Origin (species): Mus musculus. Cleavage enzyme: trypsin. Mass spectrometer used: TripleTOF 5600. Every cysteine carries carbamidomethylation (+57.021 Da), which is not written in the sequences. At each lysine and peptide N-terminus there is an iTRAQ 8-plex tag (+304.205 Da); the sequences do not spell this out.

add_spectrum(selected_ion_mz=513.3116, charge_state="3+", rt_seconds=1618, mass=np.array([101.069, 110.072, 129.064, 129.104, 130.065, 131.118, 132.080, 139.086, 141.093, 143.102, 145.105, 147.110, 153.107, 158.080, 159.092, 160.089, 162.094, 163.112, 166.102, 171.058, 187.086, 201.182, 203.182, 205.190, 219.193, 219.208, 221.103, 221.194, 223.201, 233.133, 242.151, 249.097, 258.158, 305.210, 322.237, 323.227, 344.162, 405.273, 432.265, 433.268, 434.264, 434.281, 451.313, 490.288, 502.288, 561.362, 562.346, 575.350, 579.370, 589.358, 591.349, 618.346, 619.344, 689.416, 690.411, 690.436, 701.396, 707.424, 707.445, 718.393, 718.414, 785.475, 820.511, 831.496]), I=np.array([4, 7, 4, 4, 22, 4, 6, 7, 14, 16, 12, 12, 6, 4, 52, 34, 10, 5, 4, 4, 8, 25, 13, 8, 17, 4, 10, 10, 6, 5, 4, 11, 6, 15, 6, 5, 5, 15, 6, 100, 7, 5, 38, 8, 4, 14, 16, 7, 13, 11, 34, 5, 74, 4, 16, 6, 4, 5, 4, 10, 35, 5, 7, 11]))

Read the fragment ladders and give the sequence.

Precursor: m/z 513.3116; charge: 3+; neutral mass: 1536.913 Da.

y fragments, read from the C-terminus, starting with one water and one proton (19.018):
y1 451.313: +432.295 = K(+304.21)
y2 579.370: +128.057 = Q
y3 707.424: +128.054 = Q
y4 820.511: +113.087 = L/I
Delta (MH+ - last y): 717.41 = an unresolved gap

The b series is read from the N-terminus and starts from a proton (1.007):
b1 433.268: +432.261 = Q with the terminal +304.21
b2 619.344: +186.076 = W
b3 718.414: +99.070 = V
b4 831.496: +113.082 = L/I
Gap between the last b ion and the whole peptide (MH+, less water): 688.41 = an unresolved gap

The matching sequence is QWVLQQK, which has a calculated mass of 1536.924 Da. Caveat: nothing in these steps tells L from I.

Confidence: high
Matched peaks: b1 (433.268); b2 (619.344); Imm-W (159.092); y1 (451.313); b3 (718.414); a2 (591.349); y3-NH3 (690.411); y2-NH3 (562.346); whole tag (305.210); a1 (405.273); y2-H2O (561.362); y2 (579.370); b4 (831.496); y4 (820.511); y1-NH3 (434.281); y3 (707.424); y3-H2O (689.416); b3-NH3 (701.396); Imm-Q (101.069)